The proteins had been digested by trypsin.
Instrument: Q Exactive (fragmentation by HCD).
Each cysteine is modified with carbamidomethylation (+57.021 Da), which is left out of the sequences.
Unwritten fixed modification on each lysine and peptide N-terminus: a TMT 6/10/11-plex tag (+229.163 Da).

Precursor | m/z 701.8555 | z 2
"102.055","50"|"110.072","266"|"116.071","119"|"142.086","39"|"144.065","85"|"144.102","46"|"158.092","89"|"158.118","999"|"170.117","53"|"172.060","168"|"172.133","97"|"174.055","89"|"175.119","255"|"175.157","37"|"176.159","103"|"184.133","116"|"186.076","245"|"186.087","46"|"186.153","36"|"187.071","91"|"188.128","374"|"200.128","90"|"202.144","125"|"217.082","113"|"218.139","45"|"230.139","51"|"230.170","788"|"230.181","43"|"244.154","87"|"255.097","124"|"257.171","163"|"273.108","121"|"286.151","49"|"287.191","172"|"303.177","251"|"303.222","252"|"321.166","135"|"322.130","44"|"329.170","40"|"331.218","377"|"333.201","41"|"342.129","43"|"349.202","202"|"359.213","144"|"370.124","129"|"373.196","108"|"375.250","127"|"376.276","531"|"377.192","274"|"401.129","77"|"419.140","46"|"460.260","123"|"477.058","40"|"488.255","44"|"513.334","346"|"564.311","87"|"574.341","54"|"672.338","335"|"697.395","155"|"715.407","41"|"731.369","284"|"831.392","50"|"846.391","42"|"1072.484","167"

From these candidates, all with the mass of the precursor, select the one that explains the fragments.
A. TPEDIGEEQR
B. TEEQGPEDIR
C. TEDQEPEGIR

(A)
Count of matched b and y ions: 7 for A, 4 for B and 4 for C.

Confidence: confident
What each peak is:
m/z 175.119: y1
m/z 303.177: y2
m/z 731.369: y6
m/z 846.391: y7
m/z 1072.484: y9
m/z 331.218: b1
m/z 672.338: b4
m/z 158.092: y1-NH3
m/z 286.151: y2-NH3
m/z 303.222: a1
m/z 342.129: int(PED)
m/z 102.055: Imm-E
m/z 230.170: tag ion